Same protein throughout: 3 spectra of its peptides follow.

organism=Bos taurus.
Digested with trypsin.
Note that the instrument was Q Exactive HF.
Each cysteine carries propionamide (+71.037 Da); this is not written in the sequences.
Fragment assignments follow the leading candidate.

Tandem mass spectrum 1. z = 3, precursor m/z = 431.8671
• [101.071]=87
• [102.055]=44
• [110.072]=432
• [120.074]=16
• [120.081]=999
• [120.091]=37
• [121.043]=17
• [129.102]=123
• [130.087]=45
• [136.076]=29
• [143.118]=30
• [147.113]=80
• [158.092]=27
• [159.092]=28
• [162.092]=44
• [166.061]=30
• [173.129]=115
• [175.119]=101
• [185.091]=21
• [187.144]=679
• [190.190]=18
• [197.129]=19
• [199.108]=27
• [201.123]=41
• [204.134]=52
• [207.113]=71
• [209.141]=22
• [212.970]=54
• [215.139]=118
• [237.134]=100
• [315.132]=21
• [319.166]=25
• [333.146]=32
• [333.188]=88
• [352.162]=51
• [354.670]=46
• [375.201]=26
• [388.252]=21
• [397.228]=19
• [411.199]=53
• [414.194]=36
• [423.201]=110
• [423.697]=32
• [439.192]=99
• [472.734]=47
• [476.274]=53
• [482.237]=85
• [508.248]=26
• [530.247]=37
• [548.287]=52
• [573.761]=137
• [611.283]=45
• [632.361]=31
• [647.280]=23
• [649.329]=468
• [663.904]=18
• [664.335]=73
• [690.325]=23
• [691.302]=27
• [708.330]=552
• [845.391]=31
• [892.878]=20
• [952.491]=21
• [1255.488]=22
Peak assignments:
- E immonium, 102.055
- H immonium, 110.072
- F immonium, 120.081
- Y immonium, 136.076
- y1-NH3, 158.092
- y1, 175.119
- a2, 207.113
- int(VH-CO), 209.141
- int(VH), 237.134
- int(DVH), 352.162
- y6^2+, 354.670
- y7-H2O^2+, 414.194
- y7^2+, 423.201
- int(SDVH), 439.192
- y8^2+, 472.734
- y4, 482.237
- y9^2+, 530.247
- y10^2+, 573.761
- y5, 611.283
- y6-H2O, 690.325
- y6-NH3, 691.302
- y6, 708.330
- y7, 845.391
Putative IDs:
1. FSDVHPEYGSR	almost certain

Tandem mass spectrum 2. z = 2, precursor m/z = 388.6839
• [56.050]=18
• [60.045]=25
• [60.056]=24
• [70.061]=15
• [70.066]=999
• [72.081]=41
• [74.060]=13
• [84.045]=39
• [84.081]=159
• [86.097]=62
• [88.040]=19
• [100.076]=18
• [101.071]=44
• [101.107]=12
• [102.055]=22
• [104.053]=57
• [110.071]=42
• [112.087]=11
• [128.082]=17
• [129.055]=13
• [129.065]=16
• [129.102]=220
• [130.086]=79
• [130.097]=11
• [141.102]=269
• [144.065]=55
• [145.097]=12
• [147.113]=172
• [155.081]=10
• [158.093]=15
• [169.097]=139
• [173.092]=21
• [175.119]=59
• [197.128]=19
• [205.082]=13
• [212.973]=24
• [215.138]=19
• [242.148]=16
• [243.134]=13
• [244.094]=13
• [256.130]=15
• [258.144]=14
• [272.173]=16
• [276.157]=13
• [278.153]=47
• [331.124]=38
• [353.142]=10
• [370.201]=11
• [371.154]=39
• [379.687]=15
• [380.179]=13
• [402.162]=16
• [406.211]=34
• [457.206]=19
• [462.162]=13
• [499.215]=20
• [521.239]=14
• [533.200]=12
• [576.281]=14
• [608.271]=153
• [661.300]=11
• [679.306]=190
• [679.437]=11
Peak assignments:
- S immonium, 60.045
- P immonium, 70.066
- Q-NH3 immonium, 84.045
- K-NH3 immonium, 84.081
- D immonium, 88.040
- Q immonium, 101.071
- K immonium, 101.107
- M immonium, 104.053
- y1-H2O, 129.102
- y1-NH3, 130.086
- a2, 141.102
- y1, 147.113
- b2, 169.097
- int(DQ), 244.094
- b3, 256.130
- y2, 278.153
- int(SDQ), 331.124
- b4-H2O, 353.142
- b4, 371.154
- int(ASDQ), 402.162
- y3, 406.211
- int(SDQM), 462.162
- b5, 499.215
- y4, 521.239
- y5, 608.271
- y6-H2O, 661.300
- y6, 679.306
Putative IDs:
1. PASDQMK	almost certain

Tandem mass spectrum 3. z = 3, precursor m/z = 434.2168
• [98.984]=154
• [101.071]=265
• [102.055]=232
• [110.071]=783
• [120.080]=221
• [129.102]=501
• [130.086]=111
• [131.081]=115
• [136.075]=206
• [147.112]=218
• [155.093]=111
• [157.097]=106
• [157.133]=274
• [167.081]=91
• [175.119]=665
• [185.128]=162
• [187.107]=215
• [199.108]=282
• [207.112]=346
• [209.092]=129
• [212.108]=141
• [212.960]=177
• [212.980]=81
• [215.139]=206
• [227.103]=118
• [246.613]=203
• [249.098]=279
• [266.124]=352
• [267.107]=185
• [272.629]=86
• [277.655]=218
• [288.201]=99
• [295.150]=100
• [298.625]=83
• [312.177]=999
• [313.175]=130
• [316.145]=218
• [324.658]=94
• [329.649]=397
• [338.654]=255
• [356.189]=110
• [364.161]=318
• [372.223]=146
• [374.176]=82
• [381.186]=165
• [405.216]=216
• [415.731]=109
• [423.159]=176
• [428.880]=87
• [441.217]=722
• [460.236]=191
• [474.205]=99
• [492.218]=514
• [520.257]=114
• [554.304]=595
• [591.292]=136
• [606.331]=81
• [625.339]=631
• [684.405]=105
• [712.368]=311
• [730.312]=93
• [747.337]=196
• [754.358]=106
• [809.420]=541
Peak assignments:
- Q immonium, 101.071
- E immonium, 102.055
- H immonium, 110.071
- int(AL-CO), 157.133
- y1, 175.119
- int(AL), 185.128
- a2, 199.108
- b2-H2O, 209.092
- y3-H2O^2+, 212.108
- b2, 227.103
- b4^2+, 246.613
- int(EH-H2O), 249.098
- int(HQ), 266.124
- int(EH), 267.107
- y4^2+, 277.655
- y2-NH3, 295.150
- y2, 312.177
- y5^2+, 313.175
- b6-H2O^2+, 329.649
- b6^2+, 338.654
- b3, 364.161
- b7^2+, 374.176
- y7^2+, 405.216
- y3, 441.217
- y8-H2O^2+, 460.236
- b4-H2O, 474.205
- b4, 492.218
- y4, 554.304
- y5, 625.339
- y6, 712.368
- b7-NH3, 730.312
- b7, 747.337
- y7, 809.420
Putative IDs:
1. PEHQPSALEHR	almost certain

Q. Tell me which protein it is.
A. Catalase (CAT, P00432).

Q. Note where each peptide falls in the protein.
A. PASDQMK (7-13), PEHQPSALEHR (412-422), FSDVHPEYGSR (482-492).

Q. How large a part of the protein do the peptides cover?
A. The protein has 527 residues and they cover 29 of them (6%).